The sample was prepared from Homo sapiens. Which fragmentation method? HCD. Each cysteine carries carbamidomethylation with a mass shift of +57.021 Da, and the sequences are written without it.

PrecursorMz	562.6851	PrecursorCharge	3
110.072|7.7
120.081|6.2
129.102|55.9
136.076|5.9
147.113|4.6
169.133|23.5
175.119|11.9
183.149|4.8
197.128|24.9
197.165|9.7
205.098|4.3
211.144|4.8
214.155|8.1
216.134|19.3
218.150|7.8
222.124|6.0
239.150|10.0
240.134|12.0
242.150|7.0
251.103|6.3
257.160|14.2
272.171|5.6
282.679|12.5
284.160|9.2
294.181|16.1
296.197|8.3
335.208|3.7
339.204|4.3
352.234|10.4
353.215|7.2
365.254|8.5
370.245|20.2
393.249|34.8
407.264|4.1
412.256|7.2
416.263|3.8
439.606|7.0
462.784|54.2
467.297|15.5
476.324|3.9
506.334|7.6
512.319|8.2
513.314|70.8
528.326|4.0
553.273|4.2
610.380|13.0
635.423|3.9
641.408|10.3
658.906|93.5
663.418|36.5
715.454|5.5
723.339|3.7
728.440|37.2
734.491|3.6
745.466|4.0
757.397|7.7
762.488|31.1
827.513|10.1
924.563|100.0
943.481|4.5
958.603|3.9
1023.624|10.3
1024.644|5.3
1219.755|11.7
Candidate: KQLPPVVPVSKPGALR
Estimated confidence: 0.99
PTMs: none
Formula: C78H136N22O19
Source protein: Telethonin (TCAP, O15273)
Residues: 138-153
Protein's organism: Homo sapiens
Measured neutral mass: 1685.033 Da
Marked peaks: 120.081 -> b2-18^2 | 169.133 -> int. PV-28 | 175.119 -> y1 | 183.149 -> int. LP-28 | 197.128 -> int. PV | 211.144 -> int. LP | 214.155 -> int. QL-28 | 216.134 -> int. SK | 239.150 -> b2-18 | 240.134 -> b2-17 | 242.150 -> int. QL | 257.160 -> b2 | 282.679 -> b5^2 | 284.160 -> int. PVS | 294.181 -> int. PPV | 296.197 -> int. PVV | 339.204 -> int. QLP | 352.234 -> b3-18 | 353.215 -> b3-17 | 370.245 -> b3 | 393.249 -> int. PPVV | 407.264 -> int. LPPV | 412.256 -> int. PVSK | 416.263 -> y4 | 439.606 -> y13^3 | 462.784 -> y9^2 | 467.297 -> b4 | 512.319 -> y10^2 | 513.314 -> y5 | 610.380 -> y12^2 | 635.423 -> a6 | 641.408 -> y6 | 658.906 -> y13^2 | 663.418 -> b6 | 715.454 -> y14^2 | 728.440 -> y7 | 734.491 -> a7 | 745.466 -> b7-17 | 762.488 -> b7 | 827.513 -> y8 | 924.563 -> y9 | 958.603 -> b9 | 1023.624 -> y10 | 1219.755 -> y12